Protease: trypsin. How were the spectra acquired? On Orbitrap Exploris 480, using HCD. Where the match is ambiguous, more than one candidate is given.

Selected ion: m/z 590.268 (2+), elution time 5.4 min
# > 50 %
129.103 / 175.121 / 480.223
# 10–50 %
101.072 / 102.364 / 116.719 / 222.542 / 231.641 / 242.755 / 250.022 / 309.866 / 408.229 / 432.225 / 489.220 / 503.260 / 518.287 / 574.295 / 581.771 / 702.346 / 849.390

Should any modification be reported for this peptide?
Reportable modification: yes; oxidation on M4.

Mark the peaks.
y1 (175.121), y3 (432.225), y4 (503.260), y5 (574.295), y6 (702.346), y7 (849.390), y8++ (489.220), y8-H2O++ (480.223), immonium Q (101.072)

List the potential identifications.
MAQM(ox)QAAEQR
Chance of being right: 99%

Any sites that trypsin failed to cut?
No missed cleavages.

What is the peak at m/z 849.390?
It is y7 at m/z 849.390: the last 7 residues (MQAAEQR), charge 1+.

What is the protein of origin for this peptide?
Ketoisovalerate oxidoreductase subunit VorB (DEACI_0621, A0A8S0Y1U5), residues 228 to 237.